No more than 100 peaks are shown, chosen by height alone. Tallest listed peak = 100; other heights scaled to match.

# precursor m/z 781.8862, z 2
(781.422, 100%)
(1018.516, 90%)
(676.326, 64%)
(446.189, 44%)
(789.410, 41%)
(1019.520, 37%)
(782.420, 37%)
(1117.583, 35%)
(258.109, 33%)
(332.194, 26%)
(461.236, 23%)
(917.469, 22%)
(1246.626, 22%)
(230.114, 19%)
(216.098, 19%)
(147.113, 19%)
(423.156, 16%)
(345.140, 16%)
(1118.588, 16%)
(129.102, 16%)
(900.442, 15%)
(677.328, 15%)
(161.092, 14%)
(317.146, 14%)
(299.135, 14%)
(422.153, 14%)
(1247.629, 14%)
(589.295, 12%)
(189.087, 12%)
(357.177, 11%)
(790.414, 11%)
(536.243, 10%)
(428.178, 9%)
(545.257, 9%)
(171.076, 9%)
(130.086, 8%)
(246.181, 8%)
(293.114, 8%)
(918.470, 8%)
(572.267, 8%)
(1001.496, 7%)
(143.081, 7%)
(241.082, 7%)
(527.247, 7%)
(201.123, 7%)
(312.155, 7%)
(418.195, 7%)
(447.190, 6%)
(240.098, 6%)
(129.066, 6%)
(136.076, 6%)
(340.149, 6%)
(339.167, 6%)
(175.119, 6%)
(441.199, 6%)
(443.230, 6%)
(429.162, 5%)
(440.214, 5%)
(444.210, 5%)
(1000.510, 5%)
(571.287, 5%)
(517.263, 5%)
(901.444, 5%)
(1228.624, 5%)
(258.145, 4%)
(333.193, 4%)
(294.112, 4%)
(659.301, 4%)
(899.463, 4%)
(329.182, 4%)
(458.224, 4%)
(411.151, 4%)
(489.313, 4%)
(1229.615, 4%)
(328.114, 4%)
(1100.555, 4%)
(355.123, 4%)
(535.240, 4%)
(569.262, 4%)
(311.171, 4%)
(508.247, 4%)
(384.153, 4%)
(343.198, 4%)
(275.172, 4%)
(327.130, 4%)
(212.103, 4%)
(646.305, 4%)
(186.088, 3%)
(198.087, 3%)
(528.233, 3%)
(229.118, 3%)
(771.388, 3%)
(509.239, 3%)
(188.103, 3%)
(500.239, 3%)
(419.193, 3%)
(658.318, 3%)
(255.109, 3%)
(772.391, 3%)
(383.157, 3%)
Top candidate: TSQEVTQLSQEGQK
Reliability: high
PTMs: none
Elemental formula: C63H107N19O27
Calculated mass: 1561.7584 Da
Mass error: -0.3 ppm
Matched intensity: 74%
Bonds covered: 12 of 13
Precursor neutral mass: 1561.758 Da
Stretches of unproven order: T1-S2
Labelled peaks:
m/z 147.11: y1
m/z 275.17: y2
m/z 332.19: y3
m/z 461.24: y4
m/z 589.30: y5
m/z 676.33: y6
m/z 789.41: y7
m/z 917.47: y8
m/z 1018.52: y9
m/z 1117.58: y10
m/z 1246.63: y11
m/z 189.09: b2
m/z 317.15: b3
m/z 446.19: b4
m/z 545.26: b5
m/z 646.31: b6
m/z 129.10: y1-H2O
m/z 130.09: y1-NH3
m/z 258.15: y2-NH3
m/z 444.21: y4-NH3
m/z 571.29: y5-H2O
m/z 572.27: y5-NH3
m/z 658.32: y6-H2O
m/z 659.30: y6-NH3
m/z 899.46: y8-H2O
m/z 900.44: y8-NH3
m/z 1000.51: y9-H2O
m/z 1001.50: y9-NH3
m/z 1100.56: y10-NH3
m/z 1228.62: y11-H2O
m/z 171.08: b2-H2O
m/z 299.14: b3-H2O
m/z 428.18: b4-H2O
m/z 429.16: b4-NH3
m/z 527.25: b5-H2O
m/z 528.23: b5-NH3
m/z 161.09: a2
m/z 418.20: a4
m/z 517.26: a5
m/z 186.09: internal GQ
m/z 188.10: internal SQ-CO
m/z 198.09: internal SQ-H2O
m/z 201.12: internal VT
m/z 212.10: internal TQ-H2O
m/z 216.10: internal SQ
m/z 229.12: internal EV
m/z 230.11: internal TQ
m/z 240.10: internal QE-H2O
m/z 258.11: internal QE
m/z 311.17: internal VTQ-H2O
m/z 327.13: internal SQE-H2O
m/z 329.18: internal VTQ
m/z 339.17: internal QEV-H2O
m/z 343.20: internal TQL
m/z 345.14: internal SQE
m/z 357.18: internal QEV
m/z 458.22: internal QEVT
m/z 333.19: y3 13C
m/z 447.19: b4 13C
m/z 677.33: y6 13C
m/z 790.41: y7 13C
m/z 901.44: y8-NH3 13C
m/z 918.47: y8 13C
m/z 1019.52: y9 13C
m/z 1118.59: y10 13C
m/z 1247.63: y11 13C

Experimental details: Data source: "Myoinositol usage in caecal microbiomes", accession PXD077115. The sample under study is from Gallus gallus. Conditions of this sample: material: enrichment culture cell pellet from caecal digesta; treatment: 13C-labelled myo-inositol, 1 mM; dose: 1 mM; time: 8 hour incubation; medium: anaerobic minimal medium, 39 °C. Cleavage enzyme: trypsin. For these measurements the instrument was Q Exactive HF and fragmentation was done by HCD.